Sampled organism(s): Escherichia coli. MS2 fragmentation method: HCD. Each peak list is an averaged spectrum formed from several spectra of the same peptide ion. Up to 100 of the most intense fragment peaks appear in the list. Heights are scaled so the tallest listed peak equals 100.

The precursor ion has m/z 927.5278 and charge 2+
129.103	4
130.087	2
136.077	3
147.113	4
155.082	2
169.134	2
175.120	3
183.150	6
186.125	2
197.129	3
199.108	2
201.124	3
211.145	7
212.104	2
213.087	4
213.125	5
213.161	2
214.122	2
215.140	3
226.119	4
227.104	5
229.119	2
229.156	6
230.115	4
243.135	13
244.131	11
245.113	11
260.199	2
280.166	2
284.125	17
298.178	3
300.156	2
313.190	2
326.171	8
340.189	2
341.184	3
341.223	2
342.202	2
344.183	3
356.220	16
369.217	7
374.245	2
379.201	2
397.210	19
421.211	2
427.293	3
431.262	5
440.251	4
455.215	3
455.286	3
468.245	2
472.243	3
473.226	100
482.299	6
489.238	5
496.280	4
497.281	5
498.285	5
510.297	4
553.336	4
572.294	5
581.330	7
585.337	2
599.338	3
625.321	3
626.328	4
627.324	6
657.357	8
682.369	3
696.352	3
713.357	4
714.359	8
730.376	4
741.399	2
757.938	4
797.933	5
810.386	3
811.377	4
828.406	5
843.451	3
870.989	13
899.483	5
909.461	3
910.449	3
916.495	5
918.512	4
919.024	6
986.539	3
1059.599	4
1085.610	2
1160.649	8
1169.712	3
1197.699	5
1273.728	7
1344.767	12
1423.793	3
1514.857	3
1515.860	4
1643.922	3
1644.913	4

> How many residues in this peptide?
Residue count: 17.

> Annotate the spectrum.
397.210 [b4] | 284.125 [internal PEG] | 870.989 [y16^2+] | 1344.767 [y12] | 657.357 [y6] | 1160.649 [y10] | 326.171 [internal VPE] | 369.217 [a4] | 1273.728 [y11] | 211.145 [b2] | 581.330 [b6] | 183.150 [a2] | 919.024 [p-17^2+] | 482.299 [a5] | 1197.699 [b11] | 797.933 [b15^2+] | 431.262 [y4] | 129.103 [y1-18] | 918.512 [p-18^2+] | 757.938 [y14^2+] | 510.297 [b5] | 1515.860 [y14 isotope] | 1644.913 [y15 isotope] | 147.113 [y1] | 1059.599 [y9] | 553.336 [a6] | 1643.922 [y15] | 1423.793 [b13] | 1169.712 [a11] | 1514.857 [y14] | 468.245 [internal PEGIA] | 340.189 [b3] | 260.199 [y2] | 130.087 [y1-17] | 374.245 [y3] | 379.201 [b4-18] | 300.156 [internal EGI]

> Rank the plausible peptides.
LPEGIALTFRVPEGNIK (prob. 99%)